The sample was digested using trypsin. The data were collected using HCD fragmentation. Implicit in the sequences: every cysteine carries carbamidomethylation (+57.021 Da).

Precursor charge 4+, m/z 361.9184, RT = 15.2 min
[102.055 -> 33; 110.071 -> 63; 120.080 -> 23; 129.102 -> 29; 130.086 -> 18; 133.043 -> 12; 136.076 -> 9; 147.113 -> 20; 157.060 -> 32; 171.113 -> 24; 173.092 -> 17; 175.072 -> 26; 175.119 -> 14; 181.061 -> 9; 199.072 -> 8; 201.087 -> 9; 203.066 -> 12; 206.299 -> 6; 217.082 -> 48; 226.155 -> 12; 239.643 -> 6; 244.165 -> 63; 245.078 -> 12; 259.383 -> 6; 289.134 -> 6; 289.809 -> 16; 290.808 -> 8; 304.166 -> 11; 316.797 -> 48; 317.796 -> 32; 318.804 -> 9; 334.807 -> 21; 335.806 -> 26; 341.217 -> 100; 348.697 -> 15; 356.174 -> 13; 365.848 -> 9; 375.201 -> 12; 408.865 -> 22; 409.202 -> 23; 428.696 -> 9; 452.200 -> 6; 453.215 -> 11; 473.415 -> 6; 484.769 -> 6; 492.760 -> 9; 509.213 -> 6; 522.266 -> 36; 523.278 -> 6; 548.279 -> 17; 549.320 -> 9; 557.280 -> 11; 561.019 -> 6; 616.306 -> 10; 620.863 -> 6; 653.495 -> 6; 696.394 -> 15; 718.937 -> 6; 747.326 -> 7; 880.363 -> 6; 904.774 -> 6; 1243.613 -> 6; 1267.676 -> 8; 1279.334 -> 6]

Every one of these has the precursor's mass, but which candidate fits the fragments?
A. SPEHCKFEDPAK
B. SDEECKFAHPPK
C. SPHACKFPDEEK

B: SDEECKFAHPPK.

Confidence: 99%
Fragment ions: 341.217 is y3+, 244.165 is y2+, 110.071 is immonium H, 217.082 is int. DE-CO, 102.055 is immonium E, 129.102 is y1-H2O+, 175.072 is a2+, 171.113 is y3++, 120.080 is immonium F, 147.113 is y1+, 130.086 is y1-NH3+, 548.279 is y9-H2O++, 348.697 is y6++, 696.394 is y6+, 356.174 is int. FAH, 245.078 is int. DE, 203.066 is b2+, 133.043 is immonium C(cam), 226.155 is y2-H2O+, 453.215 is y11+++, 557.280 is y9++, 492.760 is y8++, 549.320 is y5+, 289.134 is int. CK, 239.643 is y4++